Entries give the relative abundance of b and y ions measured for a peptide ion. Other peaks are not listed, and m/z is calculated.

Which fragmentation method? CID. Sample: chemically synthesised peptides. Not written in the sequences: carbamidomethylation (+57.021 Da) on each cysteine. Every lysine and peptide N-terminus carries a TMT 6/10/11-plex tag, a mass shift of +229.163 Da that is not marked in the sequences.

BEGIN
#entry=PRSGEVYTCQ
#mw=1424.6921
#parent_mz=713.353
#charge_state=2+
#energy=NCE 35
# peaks
307.107 | 1100 y2
378.714 | 500 b5²⁺
408.155 | 800 y3
428.248 | 300 b6²⁺
483.324 | 300 b2
509.780 | 1200 b7²⁺
550.245 | 400 y9²⁺
560.303 | 1899 b8²⁺
570.356 | 500 b3
571.218 | 700 y4
627.378 | 1200 b4
640.319 | 10000 b9²⁺
670.286 | 1100 y5
756.420 | 1801 b5
799.329 | 100 y6
855.489 | 2200 b6
856.351 | 1200 y7
943.383 | 500 y8
1018.552 | 2800 b7
1119.600 | 1400 b8
1279.630 | 400 b9
END

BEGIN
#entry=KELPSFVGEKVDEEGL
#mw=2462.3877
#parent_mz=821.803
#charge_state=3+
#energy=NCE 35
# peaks
294.218 | 364 b1²⁺
358.739 | 3819 b2²⁺
415.281 | 3637 b3²⁺
463.807 | 546 b4²⁺
507.323 | 2729 b5²⁺
562.235 | 182 y5
580.858 | 3455 b6²⁺
587.428 | 546 b1
630.392 | 5275 b7²⁺
658.903 | 1818 b8²⁺
661.304 | 182 y6
716.471 | 10000 b2
723.424 | 2183 b9²⁺
769.401 | 182 y12²⁺
829.555 | 1455 b3
902.053 | 3275 b10²⁺
951.587 | 2000 b11²⁺
1009.100 | 2729 b12²⁺
1013.640 | 546 b5
1018.562 | 1273 y7
1073.622 | 2365 b13²⁺
1138.143 | 728 b14²⁺
1147.604 | 546 y8
1160.708 | 546 b6
1166.654 | 728 b15²⁺
1204.626 | 3455 y9
1259.776 | 546 b7
1303.694 | 909 y10
1445.840 | 182 b9
1450.763 | 364 y11
1537.795 | 182 y12
1634.848 | 909 y13
END

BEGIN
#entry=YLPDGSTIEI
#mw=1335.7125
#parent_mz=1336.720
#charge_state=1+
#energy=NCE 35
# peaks
393.234 | 1625 b1
506.318 | 5752 b2
603.370 | 125 b3
718.397 | 10000 b4
775.419 | 500 b5
831.409 | 2749 y8
862.451 | 1500 b6
944.494 | 1500 y9
963.498 | 2375 b7
1076.583 | 2749 b8
1205.625 | 2250 b9
END

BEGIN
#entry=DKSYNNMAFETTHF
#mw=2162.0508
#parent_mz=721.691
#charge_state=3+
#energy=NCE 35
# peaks
303.145 | 1899 y2
317.645 | 100 y5²⁺
345.197 | 800 b1
351.731 | 100 b2²⁺
395.247 | 300 b3²⁺
404.193 | 400 y3
476.779 | 300 b4²⁺
505.241 | 700 y4
533.800 | 900 b5²⁺
549.240 | 200 y9²⁺
590.822 | 2300 b6²⁺
606.261 | 400 y10²⁺
634.283 | 700 y5
656.342 | 3401 b7²⁺
691.861 | 9502 b8²⁺
702.455 | 200 b2
765.395 | 5298 b9²⁺
781.352 | 600 y6
789.487 | 100 b3
829.916 | 10000 b10²⁺
852.389 | 600 y7
880.440 | 4500 b11²⁺
909.938 | 1100 y13²⁺
930.964 | 4900 b12²⁺
952.550 | 200 b4
983.429 | 300 y8
999.493 | 100 b13²⁺
1066.593 | 200 b5
1097.472 | 300 y9
1180.636 | 100 b6
1211.515 | 100 y10
1382.714 | 200 b8
END

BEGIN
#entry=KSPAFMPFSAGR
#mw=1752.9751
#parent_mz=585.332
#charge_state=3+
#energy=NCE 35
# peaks
175.119 | 200 y1
294.218 | 700 b1²⁺
303.178 | 200 y3
317.669 | 700 y6²⁺
337.734 | 1700 b2²⁺
383.189 | 100 y7²⁺
386.260 | 300 b3²⁺
390.210 | 600 y4
421.779 | 2700 b4²⁺
492.242 | 100 y9²⁺
495.313 | 6401 b5²⁺
537.278 | 600 y5
540.768 | 200 y10²⁺
560.833 | 10000 b6²⁺
609.359 | 500 b7²⁺
634.331 | 7100 y6
674.460 | 400 b2
682.894 | 1801 b8²⁺
726.410 | 1500 b9²⁺
761.928 | 1400 b10²⁺
765.371 | 1400 y7
790.439 | 2100 b11²⁺
842.550 | 200 b4
912.440 | 1100 y8
983.477 | 300 y9
989.618 | 400 b5
1080.530 | 1100 y10
1120.659 | 800 b6
1167.562 | 600 y11
END

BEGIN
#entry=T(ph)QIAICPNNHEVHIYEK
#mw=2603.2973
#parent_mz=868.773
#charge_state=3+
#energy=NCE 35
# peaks
376.276 | 200 y1
411.184 | 100 b1
505.318 | 200 y2
642.351 | 100 y8²⁺
652.327 | 300 b3
668.382 | 900 y3
699.372 | 100 y9²⁺
723.364 | 300 b4
729.842 | 100 b10²⁺
756.394 | 300 y10²⁺
781.466 | 600 y4
794.363 | 700 b11²⁺
804.920 | 800 y11²⁺
836.448 | 10000 b5
843.897 | 300 b12²⁺
884.936 | 200 y12²⁺
912.427 | 300 b13²⁺
918.525 | 700 y5
941.478 | 200 y13²⁺
968.969 | 300 b14²⁺
976.996 | 600 y14²⁺
996.479 | 100 b6
1017.593 | 400 y6
1033.538 | 200 y15²⁺
1050.500 | 100 b15²⁺
1097.568 | 300 y16²⁺
1146.636 | 200 y7
END

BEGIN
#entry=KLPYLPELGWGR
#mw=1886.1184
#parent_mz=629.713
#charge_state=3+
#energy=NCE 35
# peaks
294.218 | 1400 b1²⁺
294.666 | 400 y5²⁺
350.760 | 3201 b2²⁺
399.286 | 500 b3²⁺
407.714 | 1100 y7²⁺
418.220 | 200 y3
464.256 | 200 y8²⁺
475.241 | 900 y4
480.818 | 7598 b4²⁺
537.360 | 10000 b5²⁺
545.788 | 300 y9²⁺
585.886 | 400 b6²⁺
587.428 | 800 b1
588.325 | 3701 y5
594.314 | 400 y10²⁺
650.407 | 4099 b7²⁺
700.512 | 800 b2
706.950 | 1200 b8²⁺
717.368 | 600 y6
735.460 | 2600 b9²⁺
797.565 | 200 b3
814.421 | 7700 y7
828.500 | 500 b10²⁺
857.011 | 800 b11²⁺
927.505 | 1000 y8
960.628 | 500 b4
1073.712 | 900 b5
1090.568 | 300 y9
1187.621 | 1899 y10
1300.705 | 200 y11
END

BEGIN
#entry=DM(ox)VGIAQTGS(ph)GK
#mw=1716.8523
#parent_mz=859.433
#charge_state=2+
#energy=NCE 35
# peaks
345.197 | 4099 b1
376.276 | 2900 y1
433.297 | 10000 y2
443.715 | 200 y6²⁺
492.233 | 1200 b2
564.287 | 200 y9²⁺
591.301 | 2100 b3
600.296 | 800 y3
613.821 | 300 y10²⁺
648.322 | 2100 b4
657.317 | 500 y4
687.339 | 600 y11²⁺
758.365 | 2600 y5
761.406 | 7900 b5
832.444 | 4800 b6
886.423 | 100 y6
957.460 | 3601 y7
960.502 | 2700 b7
1061.550 | 1600 b8
1070.544 | 500 y8
1118.571 | 500 b9
1127.566 | 2300 y9
1226.634 | 500 y10
1285.570 | 400 b10
1342.591 | 500 b11
1373.670 | 1899 y11
END

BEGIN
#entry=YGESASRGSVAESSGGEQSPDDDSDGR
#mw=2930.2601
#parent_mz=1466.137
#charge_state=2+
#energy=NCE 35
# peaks
434.199 | 3301 y4
450.255 | 200 b2
549.226 | 7900 y5
579.298 | 2100 b3
664.253 | 9399 y6
754.790 | 100 y15²⁺
779.280 | 600 y7
824.399 | 100 b6
827.897 | 100 b15²⁺
876.333 | 1801 y8
920.929 | 100 b17²⁺
963.365 | 1600 y9
980.500 | 600 b7
984.958 | 900 b18²⁺
1037.521 | 800 b8
1054.442 | 600 y21²⁺
1091.424 | 800 y10
1124.553 | 200 b9
1134.514 | 1700 b21²⁺
1176.992 | 1400 y24²⁺
1192.028 | 1801 b22²⁺
1220.466 | 600 y11
1223.622 | 900 b10
1241.513 | 400 y25²⁺
1249.541 | 900 b23²⁺
1270.024 | 2300 y26²⁺
1277.488 | 1100 y12
1293.057 | 400 b24²⁺
1294.659 | 900 b11
1334.509 | 1600 y13
1350.571 | 3799 b25²⁺
1379.082 | 3101 b26²⁺
1421.541 | 500 y14
1423.702 | 10000 b12
1508.573 | 8599 y15
1510.734 | 1000 b13
1597.766 | 800 b14
1637.616 | 100 y16
1654.787 | 500 b15
1708.653 | 1200 y17
1711.808 | 1100 b16
1807.721 | 100 y18
1840.851 | 7002 b17
1894.753 | 600 y19
1951.775 | 1000 y20
1968.910 | 2700 b18
END

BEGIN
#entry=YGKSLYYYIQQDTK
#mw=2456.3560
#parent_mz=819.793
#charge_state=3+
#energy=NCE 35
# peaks
376.276 | 1700 y1
393.234 | 300 b1
404.260 | 100 b3²⁺
447.776 | 300 b4²⁺
477.323 | 3899 y2
504.318 | 1700 b5²⁺
562.811 | 100 y7²⁺
585.850 | 2700 b6²⁺
592.350 | 2200 y3
644.343 | 100 y8²⁺
667.381 | 5098 b7²⁺
720.409 | 3000 y4
725.874 | 200 y9²⁺
748.913 | 10000 b8²⁺
782.416 | 200 y10²⁺
805.455 | 6201 b9²⁺
807.513 | 400 b3
848.468 | 2400 y5
869.484 | 4600 b10²⁺
894.545 | 200 b4
933.514 | 3000 b11²⁺
961.552 | 1801 y6
991.027 | 4600 b12²⁺
1004.561 | 100 y12²⁺
1007.629 | 400 b5
1033.072 | 500 y13²⁺
1041.551 | 1700 b13²⁺
1124.615 | 1000 y7
1170.692 | 400 b6
1287.678 | 500 y8
1333.756 | 300 b7
1450.742 | 300 y9
1496.819 | 200 b8
1609.903 | 300 b9
END

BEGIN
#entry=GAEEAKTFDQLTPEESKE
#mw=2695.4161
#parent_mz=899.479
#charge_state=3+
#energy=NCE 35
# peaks
358.229 | 100 b2
474.248 | 100 y6²⁺
487.271 | 400 b3
505.318 | 100 y2
522.808 | 500 b6²⁺
573.332 | 400 b7²⁺
592.350 | 700 y3
616.314 | 500 b4
645.343 | 100 y9²⁺
646.866 | 300 b8²⁺
687.351 | 200 b5
704.380 | 10000 b9²⁺
721.393 | 700 y4
768.409 | 1400 b10²⁺
824.951 | 3401 b11²⁺
850.436 | 1801 y5
875.475 | 3899 b12²⁺
924.001 | 100 b13²⁺
947.488 | 4299 y6
988.522 | 1000 b14²⁺
1005.543 | 300 y13²⁺
1041.062 | 300 y14²⁺
1044.609 | 400 b6
1048.536 | 1400 y7
1053.044 | 300 b15²⁺
1096.560 | 400 b16²⁺
1105.583 | 300 y15²⁺
1161.620 | 500 y8
1170.105 | 200 y16²⁺
1205.623 | 200 y17²⁺
1289.679 | 1200 y9
1404.706 | 200 y10
1407.752 | 300 b9
1551.774 | 100 y11
1749.942 | 100 b12
END

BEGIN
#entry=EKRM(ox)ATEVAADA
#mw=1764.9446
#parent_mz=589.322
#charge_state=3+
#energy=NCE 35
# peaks
205.082 | 1053 y2
545.826 | 2106 b5²⁺
660.871 | 2106 b7²⁺
710.405 | 3686 b8²⁺
745.924 | 8425 b9²⁺
747.352 | 3686 y8
781.442 | 10000 b10²⁺
838.956 | 3159 b11²⁺
END

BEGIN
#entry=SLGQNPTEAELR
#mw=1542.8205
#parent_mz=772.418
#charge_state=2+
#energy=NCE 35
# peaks
288.203 | 7998 y2
317.202 | 2800 b1
417.246 | 300 y3
430.286 | 2600 b2
487.308 | 1899 b3
488.283 | 6802 y4
529.267 | 200 y9²⁺
557.778 | 100 y10²⁺
614.320 | 300 y11²⁺
615.366 | 4399 b4
617.325 | 700 y5
718.373 | 500 y6
729.409 | 10000 b5
815.426 | 6001 y7
826.462 | 200 b6
927.510 | 1400 b7
929.469 | 3201 y8
1056.552 | 6699 b8
1057.527 | 4500 y9
1114.549 | 4700 y10
1127.589 | 1899 b9
1227.633 | 2400 y11
1256.632 | 9902 b10
1369.716 | 2700 b11
END